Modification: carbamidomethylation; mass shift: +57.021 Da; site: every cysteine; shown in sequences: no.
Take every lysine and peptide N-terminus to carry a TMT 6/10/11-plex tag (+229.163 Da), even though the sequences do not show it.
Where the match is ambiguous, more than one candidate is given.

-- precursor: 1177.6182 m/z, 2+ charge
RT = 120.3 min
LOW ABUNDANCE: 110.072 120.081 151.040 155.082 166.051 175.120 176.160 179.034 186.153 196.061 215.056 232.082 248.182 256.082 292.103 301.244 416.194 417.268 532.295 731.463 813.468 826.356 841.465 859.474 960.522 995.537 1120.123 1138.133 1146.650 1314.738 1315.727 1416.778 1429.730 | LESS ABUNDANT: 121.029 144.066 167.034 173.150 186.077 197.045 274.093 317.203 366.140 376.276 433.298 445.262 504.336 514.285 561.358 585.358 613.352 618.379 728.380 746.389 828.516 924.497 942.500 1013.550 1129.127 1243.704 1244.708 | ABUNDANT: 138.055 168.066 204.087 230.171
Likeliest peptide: SQSVDIT[+79.9663]APGFNPLGGAGK 65%; or SQS[+79.9663]VDITAPGFNPLGGAGK 30%
The fragments leave the site open.
Protein's organism: Mus musculus; Measured neutral mass: 2353.222 Da
Fragment annotation, assuming the first:
120.081	immonium F
230.171	intact tag
317.203	b1
376.276	y1
416.194	int PGFN
417.268	a2
433.298	y2
445.262	b2
504.336	y3
514.285	b3-H2O
532.295	b3
561.358	y4
613.352	b4-H2O
618.379	y5
728.380	b5-H2O
731.463	y6
746.389	b5
828.516	y7
841.465	b6-H2O
859.474	b6
1013.550	b8-H3PO4
1146.650	y10
1243.704	y11
1244.708	y11 13C
1314.738	y12

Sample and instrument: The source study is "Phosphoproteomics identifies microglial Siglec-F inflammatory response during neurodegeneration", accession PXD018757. The sample is from Mus musculus. Experimental condition: method: TMT labelled, phosphopeptide enrichment, LC-MS/MS. The proteins had been digested by trypsin. Fragmentation by HCD.